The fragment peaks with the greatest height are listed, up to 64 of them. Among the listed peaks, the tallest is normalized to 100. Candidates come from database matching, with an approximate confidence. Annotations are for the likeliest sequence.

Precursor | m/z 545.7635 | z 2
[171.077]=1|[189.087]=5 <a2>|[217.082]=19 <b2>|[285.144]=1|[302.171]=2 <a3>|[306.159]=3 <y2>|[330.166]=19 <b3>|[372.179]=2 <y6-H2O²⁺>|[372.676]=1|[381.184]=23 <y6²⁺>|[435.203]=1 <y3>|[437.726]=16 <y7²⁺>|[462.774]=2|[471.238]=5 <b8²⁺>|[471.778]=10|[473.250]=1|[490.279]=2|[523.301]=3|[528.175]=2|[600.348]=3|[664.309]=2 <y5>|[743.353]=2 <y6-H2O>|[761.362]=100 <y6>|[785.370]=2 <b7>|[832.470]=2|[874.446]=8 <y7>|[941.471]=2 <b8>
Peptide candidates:
1) SEIPQTERM 99%
Modified residues: none
Chemical formula: C44H75N13O17S
Theoretical neutral mass: 1089.5125 Da
Intensity explained: 88%
Bond coverage: 6 of 8
Species: Homo sapiens
Precursor neutral mass: 1089.512 Da

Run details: Species sampled: Homo sapiens. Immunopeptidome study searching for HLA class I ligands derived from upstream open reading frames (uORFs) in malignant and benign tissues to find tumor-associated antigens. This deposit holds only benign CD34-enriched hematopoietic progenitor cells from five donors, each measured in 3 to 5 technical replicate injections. Conditions of this sample: material: CD34-enriched hematopoietic progenitor cells from mobilized blood; clinical group: benign (no hematological malignancy); extract: HLA class I peptides (W6/32 immunoaffinity); method: nano-LC-MS/MS, Orbitrap Fusion Lumos, CID, positive. A protease was not used on the sample before the peptides were measured. Ions fragmented via CID.